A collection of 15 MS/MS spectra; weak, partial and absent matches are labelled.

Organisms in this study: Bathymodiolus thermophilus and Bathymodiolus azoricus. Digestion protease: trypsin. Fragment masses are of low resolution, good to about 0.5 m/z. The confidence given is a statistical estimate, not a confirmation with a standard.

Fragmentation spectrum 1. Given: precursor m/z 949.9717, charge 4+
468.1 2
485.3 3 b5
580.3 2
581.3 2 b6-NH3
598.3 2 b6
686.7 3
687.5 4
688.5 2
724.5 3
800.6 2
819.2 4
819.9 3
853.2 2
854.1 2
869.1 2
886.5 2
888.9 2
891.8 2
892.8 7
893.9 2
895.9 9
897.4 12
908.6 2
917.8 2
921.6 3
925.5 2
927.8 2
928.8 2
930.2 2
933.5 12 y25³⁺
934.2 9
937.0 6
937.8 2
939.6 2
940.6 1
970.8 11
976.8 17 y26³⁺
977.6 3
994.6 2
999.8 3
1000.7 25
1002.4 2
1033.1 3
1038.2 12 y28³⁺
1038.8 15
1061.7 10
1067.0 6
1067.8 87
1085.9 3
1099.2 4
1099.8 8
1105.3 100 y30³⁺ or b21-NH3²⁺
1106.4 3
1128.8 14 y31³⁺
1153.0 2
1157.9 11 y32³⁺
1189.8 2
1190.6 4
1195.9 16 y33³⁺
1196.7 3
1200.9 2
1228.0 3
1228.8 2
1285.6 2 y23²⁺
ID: VLNSAISNAENNDGLDIDELKVSSVYIDEGSTMKR
Match confidence: 0.90

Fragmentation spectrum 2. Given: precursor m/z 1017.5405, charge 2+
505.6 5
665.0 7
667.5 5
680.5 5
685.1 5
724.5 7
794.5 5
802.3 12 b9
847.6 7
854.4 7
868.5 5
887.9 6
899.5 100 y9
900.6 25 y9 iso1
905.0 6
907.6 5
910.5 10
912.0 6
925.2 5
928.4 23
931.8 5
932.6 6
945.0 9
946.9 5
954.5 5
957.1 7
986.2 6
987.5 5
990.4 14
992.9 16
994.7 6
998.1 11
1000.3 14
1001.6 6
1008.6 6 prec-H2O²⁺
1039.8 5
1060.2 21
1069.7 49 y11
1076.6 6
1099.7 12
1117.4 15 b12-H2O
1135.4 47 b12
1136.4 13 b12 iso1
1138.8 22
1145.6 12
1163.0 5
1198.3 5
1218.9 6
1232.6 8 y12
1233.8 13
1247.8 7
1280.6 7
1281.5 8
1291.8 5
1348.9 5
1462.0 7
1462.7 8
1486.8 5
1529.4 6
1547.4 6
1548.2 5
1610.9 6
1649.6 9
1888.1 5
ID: VSIDASGGDYGIPTTIVAGIK
Match confidence: 0.90

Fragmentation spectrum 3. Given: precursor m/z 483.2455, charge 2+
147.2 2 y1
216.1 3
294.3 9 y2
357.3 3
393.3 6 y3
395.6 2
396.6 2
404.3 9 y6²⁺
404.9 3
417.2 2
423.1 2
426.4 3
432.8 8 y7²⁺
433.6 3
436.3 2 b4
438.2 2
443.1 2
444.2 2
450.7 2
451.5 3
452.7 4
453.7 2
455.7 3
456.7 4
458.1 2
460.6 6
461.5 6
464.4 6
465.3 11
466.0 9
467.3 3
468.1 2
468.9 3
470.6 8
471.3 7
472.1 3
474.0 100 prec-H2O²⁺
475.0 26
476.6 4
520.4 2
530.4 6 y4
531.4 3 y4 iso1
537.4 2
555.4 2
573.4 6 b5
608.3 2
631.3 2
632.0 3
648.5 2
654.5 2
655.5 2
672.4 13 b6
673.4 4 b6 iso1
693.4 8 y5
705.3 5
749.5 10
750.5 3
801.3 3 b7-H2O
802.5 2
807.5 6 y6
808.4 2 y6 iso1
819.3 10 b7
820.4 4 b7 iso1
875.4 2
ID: TGNYHVFK
Match confidence: 0.99

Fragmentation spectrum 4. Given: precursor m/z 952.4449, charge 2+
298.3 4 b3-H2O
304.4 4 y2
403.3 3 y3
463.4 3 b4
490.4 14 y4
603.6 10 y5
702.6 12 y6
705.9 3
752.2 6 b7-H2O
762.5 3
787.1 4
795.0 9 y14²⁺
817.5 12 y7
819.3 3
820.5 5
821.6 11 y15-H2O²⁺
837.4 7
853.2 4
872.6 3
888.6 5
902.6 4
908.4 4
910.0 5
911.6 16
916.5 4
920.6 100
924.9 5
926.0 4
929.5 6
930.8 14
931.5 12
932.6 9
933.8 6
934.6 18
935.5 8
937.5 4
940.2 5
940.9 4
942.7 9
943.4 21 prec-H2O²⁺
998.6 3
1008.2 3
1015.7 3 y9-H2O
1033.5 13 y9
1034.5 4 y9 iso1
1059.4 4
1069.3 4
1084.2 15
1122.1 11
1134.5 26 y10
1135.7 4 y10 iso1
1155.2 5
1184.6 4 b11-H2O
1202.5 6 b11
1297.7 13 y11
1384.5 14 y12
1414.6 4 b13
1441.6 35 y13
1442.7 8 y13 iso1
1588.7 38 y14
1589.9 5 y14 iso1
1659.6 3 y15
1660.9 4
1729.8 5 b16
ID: M(+15.99)PAFGSYTTDDVLSVER
Match confidence: 0.99

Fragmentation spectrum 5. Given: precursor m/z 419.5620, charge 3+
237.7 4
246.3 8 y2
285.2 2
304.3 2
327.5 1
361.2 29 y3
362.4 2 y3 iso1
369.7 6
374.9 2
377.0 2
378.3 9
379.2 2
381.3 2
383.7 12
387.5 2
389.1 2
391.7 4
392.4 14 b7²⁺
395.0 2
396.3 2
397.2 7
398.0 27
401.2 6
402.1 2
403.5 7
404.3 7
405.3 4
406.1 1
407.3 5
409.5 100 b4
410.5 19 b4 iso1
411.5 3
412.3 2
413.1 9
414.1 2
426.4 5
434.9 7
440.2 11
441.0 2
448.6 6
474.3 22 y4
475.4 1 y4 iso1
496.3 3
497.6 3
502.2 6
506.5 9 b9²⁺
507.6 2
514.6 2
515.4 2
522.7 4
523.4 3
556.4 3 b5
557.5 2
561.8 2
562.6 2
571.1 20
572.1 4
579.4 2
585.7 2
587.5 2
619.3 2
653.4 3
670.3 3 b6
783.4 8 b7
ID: ASHLFNLLDAR
Match confidence: 0.65

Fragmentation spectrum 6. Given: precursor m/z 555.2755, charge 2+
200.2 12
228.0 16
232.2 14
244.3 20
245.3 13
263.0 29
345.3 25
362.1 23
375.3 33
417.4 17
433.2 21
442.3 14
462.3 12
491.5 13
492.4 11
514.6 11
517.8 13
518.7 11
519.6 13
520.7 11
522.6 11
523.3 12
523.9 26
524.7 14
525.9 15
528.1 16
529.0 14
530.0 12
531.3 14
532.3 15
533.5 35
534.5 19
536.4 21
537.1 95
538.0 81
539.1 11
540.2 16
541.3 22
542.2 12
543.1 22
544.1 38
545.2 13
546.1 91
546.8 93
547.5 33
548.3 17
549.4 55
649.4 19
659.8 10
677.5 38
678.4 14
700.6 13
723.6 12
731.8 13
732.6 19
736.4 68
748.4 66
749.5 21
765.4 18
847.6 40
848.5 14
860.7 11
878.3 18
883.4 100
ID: unassigned

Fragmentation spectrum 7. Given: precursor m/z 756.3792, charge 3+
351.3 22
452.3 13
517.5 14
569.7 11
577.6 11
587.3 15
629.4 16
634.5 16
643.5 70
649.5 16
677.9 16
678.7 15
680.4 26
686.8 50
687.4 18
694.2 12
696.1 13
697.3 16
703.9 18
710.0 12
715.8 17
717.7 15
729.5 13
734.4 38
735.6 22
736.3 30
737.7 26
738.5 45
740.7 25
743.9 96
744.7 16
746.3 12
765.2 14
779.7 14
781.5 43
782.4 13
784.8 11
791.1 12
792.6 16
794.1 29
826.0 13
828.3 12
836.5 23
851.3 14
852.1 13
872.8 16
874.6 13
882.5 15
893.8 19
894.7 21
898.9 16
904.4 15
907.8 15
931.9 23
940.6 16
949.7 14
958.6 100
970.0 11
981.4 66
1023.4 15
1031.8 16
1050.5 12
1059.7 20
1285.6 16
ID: unidentified

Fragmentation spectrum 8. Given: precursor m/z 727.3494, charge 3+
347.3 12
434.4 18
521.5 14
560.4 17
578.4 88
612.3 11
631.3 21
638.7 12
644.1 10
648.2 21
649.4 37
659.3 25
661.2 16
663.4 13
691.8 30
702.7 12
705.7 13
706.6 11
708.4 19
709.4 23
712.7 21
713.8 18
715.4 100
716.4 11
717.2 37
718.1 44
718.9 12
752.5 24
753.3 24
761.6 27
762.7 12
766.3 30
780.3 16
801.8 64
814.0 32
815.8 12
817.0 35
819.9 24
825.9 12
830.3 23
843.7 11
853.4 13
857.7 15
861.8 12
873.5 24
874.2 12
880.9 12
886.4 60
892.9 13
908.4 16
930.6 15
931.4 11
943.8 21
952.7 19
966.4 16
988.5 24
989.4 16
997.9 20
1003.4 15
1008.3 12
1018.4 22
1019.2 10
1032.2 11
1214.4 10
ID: no peptide assigned

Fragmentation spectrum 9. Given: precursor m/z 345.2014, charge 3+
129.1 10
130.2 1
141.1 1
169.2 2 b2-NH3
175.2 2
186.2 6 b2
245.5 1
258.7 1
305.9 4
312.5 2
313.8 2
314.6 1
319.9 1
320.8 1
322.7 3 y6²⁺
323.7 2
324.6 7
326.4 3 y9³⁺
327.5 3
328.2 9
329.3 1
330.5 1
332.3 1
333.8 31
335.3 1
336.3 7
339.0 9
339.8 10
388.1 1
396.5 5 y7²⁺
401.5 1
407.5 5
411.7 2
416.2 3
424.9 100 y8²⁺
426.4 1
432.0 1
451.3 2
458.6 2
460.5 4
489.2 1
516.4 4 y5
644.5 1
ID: GKGFQGGVKR
Match confidence: 0.90

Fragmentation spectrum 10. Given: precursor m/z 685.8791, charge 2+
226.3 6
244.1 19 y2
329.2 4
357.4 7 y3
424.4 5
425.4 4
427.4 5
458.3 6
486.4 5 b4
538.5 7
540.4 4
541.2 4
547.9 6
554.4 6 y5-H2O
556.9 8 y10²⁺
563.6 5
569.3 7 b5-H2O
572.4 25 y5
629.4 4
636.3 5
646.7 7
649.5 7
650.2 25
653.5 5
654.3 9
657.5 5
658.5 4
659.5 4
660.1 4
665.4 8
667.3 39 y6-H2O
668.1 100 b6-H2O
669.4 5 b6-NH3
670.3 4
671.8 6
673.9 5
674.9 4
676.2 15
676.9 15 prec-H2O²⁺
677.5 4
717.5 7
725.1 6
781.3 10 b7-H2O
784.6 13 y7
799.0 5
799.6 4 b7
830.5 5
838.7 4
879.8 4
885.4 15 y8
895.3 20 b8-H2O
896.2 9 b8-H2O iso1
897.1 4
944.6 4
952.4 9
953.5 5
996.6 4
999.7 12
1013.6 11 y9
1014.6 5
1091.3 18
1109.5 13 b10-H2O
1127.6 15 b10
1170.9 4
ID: EEVQTVINTLPK
Match confidence: 0.99

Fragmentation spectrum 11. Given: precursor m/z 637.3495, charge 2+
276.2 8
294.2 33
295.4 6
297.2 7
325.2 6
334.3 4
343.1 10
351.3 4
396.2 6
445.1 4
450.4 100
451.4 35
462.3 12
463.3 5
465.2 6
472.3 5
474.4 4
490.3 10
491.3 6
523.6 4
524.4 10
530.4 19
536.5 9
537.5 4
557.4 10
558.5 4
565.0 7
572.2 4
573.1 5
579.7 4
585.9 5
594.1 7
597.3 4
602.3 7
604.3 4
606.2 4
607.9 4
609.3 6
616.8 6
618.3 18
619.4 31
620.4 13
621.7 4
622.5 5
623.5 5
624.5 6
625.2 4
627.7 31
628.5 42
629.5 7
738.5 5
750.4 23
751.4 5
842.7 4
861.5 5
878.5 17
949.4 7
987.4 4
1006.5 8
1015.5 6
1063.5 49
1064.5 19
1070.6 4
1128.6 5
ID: unassigned

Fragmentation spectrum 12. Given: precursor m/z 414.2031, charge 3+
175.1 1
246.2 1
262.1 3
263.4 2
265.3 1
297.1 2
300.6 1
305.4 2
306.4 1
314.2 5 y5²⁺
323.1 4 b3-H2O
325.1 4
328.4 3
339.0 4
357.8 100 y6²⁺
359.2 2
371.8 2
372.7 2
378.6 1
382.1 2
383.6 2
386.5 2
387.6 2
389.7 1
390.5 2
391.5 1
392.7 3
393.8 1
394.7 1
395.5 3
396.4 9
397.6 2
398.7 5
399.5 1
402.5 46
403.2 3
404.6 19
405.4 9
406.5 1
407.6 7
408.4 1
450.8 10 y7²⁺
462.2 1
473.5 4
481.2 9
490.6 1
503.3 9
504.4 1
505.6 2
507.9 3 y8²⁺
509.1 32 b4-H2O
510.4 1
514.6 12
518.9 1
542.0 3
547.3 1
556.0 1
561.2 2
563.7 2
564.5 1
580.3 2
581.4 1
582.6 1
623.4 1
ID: EPNWSTHLEK
Match confidence: 0.95

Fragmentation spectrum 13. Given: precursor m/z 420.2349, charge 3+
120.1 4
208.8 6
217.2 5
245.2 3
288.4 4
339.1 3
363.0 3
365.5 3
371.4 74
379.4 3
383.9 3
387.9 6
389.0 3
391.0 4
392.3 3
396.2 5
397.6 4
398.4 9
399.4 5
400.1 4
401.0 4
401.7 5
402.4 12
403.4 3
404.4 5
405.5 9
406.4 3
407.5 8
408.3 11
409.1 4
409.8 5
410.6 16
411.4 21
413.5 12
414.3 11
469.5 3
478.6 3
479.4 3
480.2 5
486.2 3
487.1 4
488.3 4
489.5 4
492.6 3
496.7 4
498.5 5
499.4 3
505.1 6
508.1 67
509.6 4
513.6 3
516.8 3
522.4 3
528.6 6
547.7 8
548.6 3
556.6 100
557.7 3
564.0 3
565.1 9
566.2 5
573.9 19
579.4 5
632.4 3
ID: unknown

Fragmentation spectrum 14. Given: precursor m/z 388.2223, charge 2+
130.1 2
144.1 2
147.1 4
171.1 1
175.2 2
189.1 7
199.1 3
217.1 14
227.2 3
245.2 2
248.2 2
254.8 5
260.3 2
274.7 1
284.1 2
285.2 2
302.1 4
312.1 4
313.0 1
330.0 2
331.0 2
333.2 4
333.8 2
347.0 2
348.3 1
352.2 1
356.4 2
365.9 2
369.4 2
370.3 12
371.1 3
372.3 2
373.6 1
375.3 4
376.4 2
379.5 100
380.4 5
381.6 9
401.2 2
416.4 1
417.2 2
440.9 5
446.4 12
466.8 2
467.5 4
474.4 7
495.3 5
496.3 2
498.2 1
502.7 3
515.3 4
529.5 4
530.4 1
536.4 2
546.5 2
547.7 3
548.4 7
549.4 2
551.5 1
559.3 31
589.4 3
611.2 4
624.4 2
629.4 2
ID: unknown

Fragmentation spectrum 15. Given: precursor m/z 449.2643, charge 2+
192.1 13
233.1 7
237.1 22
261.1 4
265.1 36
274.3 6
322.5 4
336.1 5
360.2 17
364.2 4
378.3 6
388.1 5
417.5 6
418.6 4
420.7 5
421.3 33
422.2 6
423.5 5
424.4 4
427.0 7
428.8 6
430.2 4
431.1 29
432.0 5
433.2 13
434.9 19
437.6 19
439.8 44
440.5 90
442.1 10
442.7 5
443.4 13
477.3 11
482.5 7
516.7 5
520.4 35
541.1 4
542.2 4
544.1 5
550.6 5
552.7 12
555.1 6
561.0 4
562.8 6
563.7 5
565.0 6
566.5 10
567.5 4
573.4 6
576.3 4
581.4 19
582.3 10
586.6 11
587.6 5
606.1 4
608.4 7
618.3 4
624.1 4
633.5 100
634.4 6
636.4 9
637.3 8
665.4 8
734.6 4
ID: unassigned